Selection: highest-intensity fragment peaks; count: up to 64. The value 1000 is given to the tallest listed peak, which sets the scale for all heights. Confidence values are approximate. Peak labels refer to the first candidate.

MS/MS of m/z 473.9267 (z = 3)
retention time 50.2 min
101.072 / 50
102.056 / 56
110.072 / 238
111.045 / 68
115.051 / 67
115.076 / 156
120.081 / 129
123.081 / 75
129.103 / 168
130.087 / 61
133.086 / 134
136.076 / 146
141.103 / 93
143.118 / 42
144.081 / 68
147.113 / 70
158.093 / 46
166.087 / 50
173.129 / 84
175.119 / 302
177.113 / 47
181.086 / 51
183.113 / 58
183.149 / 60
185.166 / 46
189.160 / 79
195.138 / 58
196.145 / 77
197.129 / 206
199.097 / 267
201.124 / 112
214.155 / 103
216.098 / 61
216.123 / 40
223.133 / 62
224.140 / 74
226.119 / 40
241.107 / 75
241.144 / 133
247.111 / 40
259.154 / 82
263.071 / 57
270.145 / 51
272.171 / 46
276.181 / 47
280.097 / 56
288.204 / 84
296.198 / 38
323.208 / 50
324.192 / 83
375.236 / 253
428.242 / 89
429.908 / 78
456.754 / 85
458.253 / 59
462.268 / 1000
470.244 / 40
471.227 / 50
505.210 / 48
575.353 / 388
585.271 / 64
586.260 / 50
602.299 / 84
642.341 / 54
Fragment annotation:
y1: 175.119
y2: 288.204
y3: 375.236
y4: 462.268
y5: 575.353
y1-NH3: 158.093
y7-NH3++: 458.253
b2-H2O: 224.140
b3-H2O: 323.208
b3-NH3: 324.192
b4-H2O: 470.244
b4-NH3: 471.227
b5-H2O: 585.271
b5-NH3: 586.260
a1: 101.072
a2: 214.155
internal LS-CO: 173.129
internal LS-H2O: 183.113
internal LS: 201.124
internal VM[Oxidation]: 247.111
internal M[Oxidation]D: 263.071
internal M[Oxidation]DK[GG]: 505.210
Proposed sequence: QLVM[Oxidation]DK[GG]LSSIR - 99%
Formula: C59H106N18O20S
Calculated monoisotopic mass: 1418.7551 Da
Precursor error: +2.2 ppm
Intensity explained: 46%
Cleavages seen: 5 of 10
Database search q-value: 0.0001

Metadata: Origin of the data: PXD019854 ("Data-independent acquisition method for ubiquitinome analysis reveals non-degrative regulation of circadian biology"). Sampled organism(s): Homo sapiens. Lysis in SDC buffer, reduction/alkylation, trypsin/LysC digestion; basic reversed-phase fractionation into 96 fractions concatenated into pools; K-ε-GG antibody diGly enrichment; nanoLC (50 cm C18) on Q Exactive HF-X, DDA Top12 HCD for library. Sample conditions: strain: U2OS; material: cells; treatment: MG132 (proteasome inhibitor); dose: 10 µM; time: 4 h; medium: DMEM with 10% fetal bovine serum; extract: diGly (K-ε-GG) antibody enrichment; fraction: pool P2. Peptides were generated by digestion with trypsin. Fragmentation: HCD.